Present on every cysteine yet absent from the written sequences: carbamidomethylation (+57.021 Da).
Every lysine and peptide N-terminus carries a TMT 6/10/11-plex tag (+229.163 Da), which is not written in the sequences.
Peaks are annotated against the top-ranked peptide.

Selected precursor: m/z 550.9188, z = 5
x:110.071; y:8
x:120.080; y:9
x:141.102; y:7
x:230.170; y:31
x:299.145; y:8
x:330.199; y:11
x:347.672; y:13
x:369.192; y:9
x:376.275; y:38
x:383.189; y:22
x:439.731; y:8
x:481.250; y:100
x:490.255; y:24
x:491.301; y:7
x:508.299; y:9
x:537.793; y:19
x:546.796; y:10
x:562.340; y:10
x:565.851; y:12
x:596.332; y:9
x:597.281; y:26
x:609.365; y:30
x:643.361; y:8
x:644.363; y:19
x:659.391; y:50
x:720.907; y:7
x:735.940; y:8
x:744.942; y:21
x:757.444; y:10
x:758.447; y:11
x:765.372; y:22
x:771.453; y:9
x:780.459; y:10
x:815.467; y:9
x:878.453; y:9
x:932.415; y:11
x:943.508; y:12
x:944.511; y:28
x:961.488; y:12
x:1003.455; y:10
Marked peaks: 376.275: y1 +K; 491.301: y2 +D; 562.340: y3 +A; 659.391: y4 +P; 330.199: y4++; 565.851: y6++ +NK; 609.365: y7++ +S; 744.942: y10++ +GLT; 780.459: y11++ +A; 597.281: b3 +HDD; 299.145: b3++; 347.672: b4++ +P; 765.372: b5 +A; 383.189: b5++; 878.453: b6 +L; 439.731: b6++; 490.255: b7++ +T; 546.796: b8++ +L; 596.332: b9++ +V; 735.940: y10-H2O++; 771.453: y11-H2O++; 961.488: b7-H2O; 481.250: b7-H2O++; 537.793: b8-H2O++; 110.071: immonium H; 230.170: tag ion
Sequence: HDDPALTLVAGLTSNKPADK
Estimated confidence: 99%
PTMs: only the fixed ones
Elemental formula: C113[13C]12H207N28[15N]3O37
Calculated monoisotopic mass: 2749.5583 Da
Precursor error: -0.2 ppm
Share of listed intensity explained: 77%
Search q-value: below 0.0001
Source protein: Pyridoxal-dependent decarboxylase domain-containing protein 1 (PDXDC1, A0ABI7Y0Y9)
Residues: 343-362
Organism: Felis catus
Order taken from the database: H1-D3, G11-T13, N15-K16

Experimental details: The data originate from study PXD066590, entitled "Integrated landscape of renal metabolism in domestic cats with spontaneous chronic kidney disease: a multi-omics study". The sample material stems from Felis catus. The sample: material: kidney medulla. The sample was digested using trypsin. Analysis was carried out on Orbitrap Fusion Lumos.